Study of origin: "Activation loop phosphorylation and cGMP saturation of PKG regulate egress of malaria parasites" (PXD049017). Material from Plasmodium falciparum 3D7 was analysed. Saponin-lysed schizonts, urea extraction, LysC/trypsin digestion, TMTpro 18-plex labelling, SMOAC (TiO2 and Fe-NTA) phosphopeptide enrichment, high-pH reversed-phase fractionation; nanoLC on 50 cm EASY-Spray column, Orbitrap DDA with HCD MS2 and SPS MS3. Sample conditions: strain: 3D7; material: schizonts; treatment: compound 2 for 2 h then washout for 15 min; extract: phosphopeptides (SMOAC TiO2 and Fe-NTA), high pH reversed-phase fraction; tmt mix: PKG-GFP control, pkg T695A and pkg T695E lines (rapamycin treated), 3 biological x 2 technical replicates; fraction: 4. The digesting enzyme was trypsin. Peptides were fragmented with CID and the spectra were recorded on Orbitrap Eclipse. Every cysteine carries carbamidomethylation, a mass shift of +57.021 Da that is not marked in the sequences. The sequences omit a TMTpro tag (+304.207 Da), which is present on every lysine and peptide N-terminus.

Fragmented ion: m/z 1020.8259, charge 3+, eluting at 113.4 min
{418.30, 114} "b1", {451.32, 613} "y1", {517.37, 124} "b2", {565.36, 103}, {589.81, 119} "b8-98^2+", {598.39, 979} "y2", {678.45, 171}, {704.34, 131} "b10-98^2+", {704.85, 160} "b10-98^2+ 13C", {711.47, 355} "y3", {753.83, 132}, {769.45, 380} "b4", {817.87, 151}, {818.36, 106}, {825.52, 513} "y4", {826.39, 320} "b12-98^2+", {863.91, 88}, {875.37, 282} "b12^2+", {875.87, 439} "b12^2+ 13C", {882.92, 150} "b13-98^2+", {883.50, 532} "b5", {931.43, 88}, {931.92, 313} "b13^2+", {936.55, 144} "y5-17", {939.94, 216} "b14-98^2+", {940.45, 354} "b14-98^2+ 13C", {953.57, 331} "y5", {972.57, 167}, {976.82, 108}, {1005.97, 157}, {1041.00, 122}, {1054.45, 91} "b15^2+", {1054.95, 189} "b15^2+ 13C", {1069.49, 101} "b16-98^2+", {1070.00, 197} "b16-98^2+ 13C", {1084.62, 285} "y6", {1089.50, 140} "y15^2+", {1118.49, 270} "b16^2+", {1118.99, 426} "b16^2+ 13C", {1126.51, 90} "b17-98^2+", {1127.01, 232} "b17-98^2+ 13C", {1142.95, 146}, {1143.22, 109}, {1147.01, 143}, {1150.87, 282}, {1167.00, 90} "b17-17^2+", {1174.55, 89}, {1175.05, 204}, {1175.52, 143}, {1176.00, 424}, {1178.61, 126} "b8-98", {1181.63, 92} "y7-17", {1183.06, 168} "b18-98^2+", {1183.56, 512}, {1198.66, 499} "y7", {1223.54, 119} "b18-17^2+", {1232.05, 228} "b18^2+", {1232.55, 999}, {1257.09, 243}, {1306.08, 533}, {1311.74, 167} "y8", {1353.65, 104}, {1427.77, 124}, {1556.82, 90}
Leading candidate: IVHDNPDT[Phospho]NDEDINMQNLFK (confidence 99%)
Modifications: phosphorylation on T8 | Bonds covered: 12 of 19 | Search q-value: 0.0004 | Source protein: eIF3h C-terminal domain-containing protein (PF3D7_1419700, Q8ILQ3) | Position in protein: 446-465 | Species: Plasmodium falciparum | Neutral mass: 3059.456 Da | Order taken from the database: H3-D4, P6-D12